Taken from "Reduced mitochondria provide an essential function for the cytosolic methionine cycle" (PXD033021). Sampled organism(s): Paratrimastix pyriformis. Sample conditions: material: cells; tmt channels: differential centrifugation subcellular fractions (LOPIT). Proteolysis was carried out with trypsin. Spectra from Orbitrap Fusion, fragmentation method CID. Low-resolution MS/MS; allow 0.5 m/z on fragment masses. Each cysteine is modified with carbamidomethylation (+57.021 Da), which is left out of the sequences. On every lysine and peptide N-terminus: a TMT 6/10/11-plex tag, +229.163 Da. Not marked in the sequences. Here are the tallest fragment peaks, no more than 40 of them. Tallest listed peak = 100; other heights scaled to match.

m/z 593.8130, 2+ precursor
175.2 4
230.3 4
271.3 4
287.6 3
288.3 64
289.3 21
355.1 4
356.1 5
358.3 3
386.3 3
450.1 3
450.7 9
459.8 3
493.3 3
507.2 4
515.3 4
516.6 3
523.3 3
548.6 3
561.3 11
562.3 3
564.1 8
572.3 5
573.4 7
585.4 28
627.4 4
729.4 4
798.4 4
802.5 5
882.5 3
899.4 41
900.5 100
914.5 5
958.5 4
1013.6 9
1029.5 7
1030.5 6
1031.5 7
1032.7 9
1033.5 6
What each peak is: 175.2 is y(1), 288.3 is y(2), 900.5 is y(7), 523.3 is b(3), 899.4 is b(6), 271.3 is y(2)-NH3, 358.3 is a(2)
Matches:
1) GVHTCDLR (confidence 0.90)
Modified residues: only the fixed ones
Molecular formula: C46[13C]4H84N15[15N]O15S
Share of listed intensity explained: 51%
Cleavages seen: 4 of 7
Protein match: Uncharacterized protein (PAPYR_5712, A0ABQ8UGY1)
Protein positions: 258-265